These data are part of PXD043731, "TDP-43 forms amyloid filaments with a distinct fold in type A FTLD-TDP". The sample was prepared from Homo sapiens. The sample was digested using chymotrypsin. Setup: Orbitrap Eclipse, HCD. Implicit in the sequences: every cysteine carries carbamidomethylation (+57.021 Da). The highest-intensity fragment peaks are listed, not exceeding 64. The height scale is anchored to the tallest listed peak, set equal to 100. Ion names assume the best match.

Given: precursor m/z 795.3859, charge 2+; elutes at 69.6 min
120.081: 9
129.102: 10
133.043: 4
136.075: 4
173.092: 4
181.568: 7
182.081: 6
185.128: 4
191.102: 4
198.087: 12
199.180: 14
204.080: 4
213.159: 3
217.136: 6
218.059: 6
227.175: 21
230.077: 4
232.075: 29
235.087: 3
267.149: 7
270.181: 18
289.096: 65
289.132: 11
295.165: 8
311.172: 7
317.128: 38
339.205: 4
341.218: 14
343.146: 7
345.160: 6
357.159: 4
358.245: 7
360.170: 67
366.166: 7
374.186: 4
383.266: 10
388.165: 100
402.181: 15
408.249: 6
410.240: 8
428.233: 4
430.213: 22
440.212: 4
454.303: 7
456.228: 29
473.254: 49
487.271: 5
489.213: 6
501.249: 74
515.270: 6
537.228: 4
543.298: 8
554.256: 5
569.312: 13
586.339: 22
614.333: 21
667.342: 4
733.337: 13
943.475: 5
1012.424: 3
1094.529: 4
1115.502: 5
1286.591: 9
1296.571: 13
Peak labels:
* 173.092 = y2-H2O
* 191.102 = y2
* 217.136 = a2
* 487.271 = b4
* 733.337 = b6
* 943.475 = b8
* 1286.591 = b11
Peptide candidates:
#1 LMKNMDPLNDNIAT (0.70)
#2 something else (0.30)